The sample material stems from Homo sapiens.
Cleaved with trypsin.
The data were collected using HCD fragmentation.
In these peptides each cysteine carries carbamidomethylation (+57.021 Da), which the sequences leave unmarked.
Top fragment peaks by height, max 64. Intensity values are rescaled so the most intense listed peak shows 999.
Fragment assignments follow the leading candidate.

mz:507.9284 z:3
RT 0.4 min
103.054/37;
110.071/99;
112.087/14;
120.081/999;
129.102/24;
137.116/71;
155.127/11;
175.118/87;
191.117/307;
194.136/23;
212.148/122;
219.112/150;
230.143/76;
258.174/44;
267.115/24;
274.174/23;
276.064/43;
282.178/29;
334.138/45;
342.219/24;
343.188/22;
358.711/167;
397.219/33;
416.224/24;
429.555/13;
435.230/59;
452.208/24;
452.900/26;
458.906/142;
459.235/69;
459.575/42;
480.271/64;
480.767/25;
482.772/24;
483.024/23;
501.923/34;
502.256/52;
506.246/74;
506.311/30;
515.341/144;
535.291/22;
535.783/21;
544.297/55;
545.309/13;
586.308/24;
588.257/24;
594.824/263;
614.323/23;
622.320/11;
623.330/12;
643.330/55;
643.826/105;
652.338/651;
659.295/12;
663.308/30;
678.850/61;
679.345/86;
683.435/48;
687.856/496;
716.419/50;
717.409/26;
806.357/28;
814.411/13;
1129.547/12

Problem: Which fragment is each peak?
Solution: y1 at 175.118 | y3++ at 230.143 | y5 at 716.419 | y5++ at 358.711 | y6++ at 416.224 | y7++ at 480.271 | y8++ at 544.297 | y9++ at 594.824 | y10++ at 652.338 | y10+++ at 435.230 | y11++ at 687.856 | y11+++ at 458.906 | b2 at 219.112 | b3 at 334.138 | y6-NH3 at 814.411 | y8-H2O++ at 535.291 | y8-NH3++ at 535.783 | y9-NH3++ at 586.308 | y10-H2O++ at 643.330 | y10-NH3++ at 643.826 | y11-H2O++ at 678.850 | y11-NH3++ at 679.345 | a2 at 191.117 | precursor-H2O+++ at 501.923 | precursor-NH3+++ at 502.256 | immonium R-NH3 at 112.087 | immonium F at 120.081

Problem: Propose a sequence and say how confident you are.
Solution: {"FADTQKDKEQRR": "very high"}